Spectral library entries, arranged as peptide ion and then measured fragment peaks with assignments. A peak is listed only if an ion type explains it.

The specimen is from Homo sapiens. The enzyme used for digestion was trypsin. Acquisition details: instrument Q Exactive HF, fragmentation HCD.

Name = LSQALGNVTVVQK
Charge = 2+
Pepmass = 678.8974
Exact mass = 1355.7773
101.0711 [89] <Imm-Q>
129.1021 [50] <y1-H2O>
130.0863 [14] <y1-NH3>
147.1124 [27] <y1>
173.1281 [18] <a2>
183.1120 [15] <b2-H2O>
201.1232 [24] <b2>
242.1489 [9] <internal ALG>
257.1598 [10] <y2-H2O>
258.1442 [21] <y2-NH3>
275.1710 [25] <y2>
285.1544 [8] <internal LGN>
287.1342 [29] <internal SQA>
311.1703 [26] <b3-H2O>
313.1860 [8] <internal QAL>
329.1807 [25] <b3>
372.2238 [8] <a4>
374.2396 [40] <y3>
382.2067 [11] <b4-H2O>
400.2188 [45] <b4>
473.3067 [14] <y4>
569.8311 [18] <y11-H2O++>
570.3250 [15] <b6>
574.3557 [35] <y5>
666.3612 [22] <b7-H2O>
667.3363 [9] <b7-NH3>
673.4221 [13] <y6>
787.4634 [15] <y7>
827.4580 [9] <y8-NH3>
844.4871 [100] <y8>
957.5750 [55] <y9>
1028.6106 [46] <y10>
Certainty: 0.99

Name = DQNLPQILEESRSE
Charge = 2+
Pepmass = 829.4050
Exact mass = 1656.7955
216.0972 [8] <a2>
244.0924 [40] <b2>
325.1852 [4] <internal NLP>
339.2016 [4] <internal LPQ>
340.1220 [4] <b3-H2O>
341.1066 [11] <b3-NH3>
358.1350 [46] <b3>
478.2230 [5] <y4>
594.2991 [7] <y10++>
607.2767 [5] <y5>
736.3019 [11] <y6>
849.3863 [18] <y7>
962.4755 [8] <y8>
1090.5291 [4] <y9>
1187.5885 [100] <y10>
1414.7079 [6] <y12>
Certainty: 0.99

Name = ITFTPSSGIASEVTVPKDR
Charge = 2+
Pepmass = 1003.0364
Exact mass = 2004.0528
175.1191 [13] <y1>
197.1276 [9] <b2-H2O>
215.1380 [13] <b2>
344.1944 [24] <b3-H2O>
418.2355 [8] <y3>
463.2542 [15] <b4>
515.2928 [71] <y4>
715.4055 [17] <y6>
771.9123 [32] <y15++>
822.4355 [11] <y16++>
1030.5424 [17] <y9>
1101.5881 [28] <y10>
1214.6664 [9] <y11>
1271.6760 [12] <y12>
1272.6605 [8] <b13-H2O>
1445.7488 [12] <y14>
1542.8093 [100] <y15>
Certainty: 0.99

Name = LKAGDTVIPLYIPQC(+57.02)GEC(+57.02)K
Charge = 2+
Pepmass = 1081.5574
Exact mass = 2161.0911
242.1840 [5] <b2>
307.1417 [7] <y2>
485.2711 [9] <b5>
586.3199 [6] <b6>
653.2331 [13] <y5>
667.3831 [8] <b7-H2O>
685.3854 [24] <b7>
798.4683 [43] <b8>
860.3450 [5] <y7-H2O>
878.3460 [100] <y7>
991.4332 [14] <y8>
1154.4951 [13] <y9>
1171.6835 [7] <b11>
1284.7449 [15] <b12>
1364.6320 [84] <y11>
1477.7047 [12] <y12>
1478.7068 [13] <y12 13C>
Certainty: 0.99

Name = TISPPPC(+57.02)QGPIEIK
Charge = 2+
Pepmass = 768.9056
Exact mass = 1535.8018
129.1023 [46] <y1-H2O>
130.0854 [12] <y1-NH3>
147.1125 [32] <y1>
187.1435 [48] <a2>
215.1386 [31] <b2>
260.1946 [18] <y2>
302.1699 [8] <b3>
371.2351 [9] <y3-H2O>
395.2265 [15] <internal ISPP>
521.2693 [8] <y9++>
569.7994 [83] <y10++>
618.3254 [100] <y11++>
656.3895 [8] <y6>
661.8362 [16] <y12++>
944.4761 [10] <y8>
1041.5413 [38] <y9>
1138.5895 [59] <y10>
1235.6553 [22] <y11>
1322.6730 [19] <y12>
Certainty: 0.99